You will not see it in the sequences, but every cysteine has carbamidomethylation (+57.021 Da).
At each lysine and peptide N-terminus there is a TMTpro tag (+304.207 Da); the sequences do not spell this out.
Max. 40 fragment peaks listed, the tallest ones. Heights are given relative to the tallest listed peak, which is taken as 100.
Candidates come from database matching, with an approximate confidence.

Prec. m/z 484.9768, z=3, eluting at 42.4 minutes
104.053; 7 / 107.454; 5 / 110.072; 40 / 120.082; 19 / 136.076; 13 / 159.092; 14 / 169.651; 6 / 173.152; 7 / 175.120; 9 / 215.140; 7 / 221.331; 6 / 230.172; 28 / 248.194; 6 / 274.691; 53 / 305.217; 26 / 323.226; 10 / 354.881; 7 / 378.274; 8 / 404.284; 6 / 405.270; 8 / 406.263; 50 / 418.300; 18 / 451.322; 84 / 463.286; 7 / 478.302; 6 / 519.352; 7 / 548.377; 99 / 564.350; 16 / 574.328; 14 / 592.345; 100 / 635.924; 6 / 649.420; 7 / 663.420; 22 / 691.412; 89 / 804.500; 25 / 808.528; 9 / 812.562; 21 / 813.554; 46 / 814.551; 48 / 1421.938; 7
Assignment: TWVLTPK
ID confidence: 99%
Other possibilities: n/a
Modified residues: only the fixed ones; Molecular formula: C57[13C]14H115N11[15N]4O16; Calculated mass: 1451.8997 Da; Bonds covered: 6 of 6; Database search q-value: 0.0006; Protein: Gamma-aminobutyric acid receptor subunit gamma-2 (Gabrg2, P22723); Protein's organism: Mus musculus; Neutral mass: 1451.909 Da; Order taken from the database: none
Identified fragments: 159.092 = immonium W, 215.140 = internal LT, 274.691 = y2++, 305.217 = cleaved tag, 378.274 = a1, 406.263 = b1, 451.322 = y1, 548.377 = y2, 564.350 = a2, 574.328 = b2-H2O, 592.345 = b2, 649.420 = y3, 663.420 = a3, 691.412 = b3, 804.500 = b4

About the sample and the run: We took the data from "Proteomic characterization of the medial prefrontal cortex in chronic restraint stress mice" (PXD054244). Sample origin: Mus musculus. Experimental condition: material: medial prefrontal cortex. The digestion used trypsin. Instrument | Orbitrap Fusion Lumos.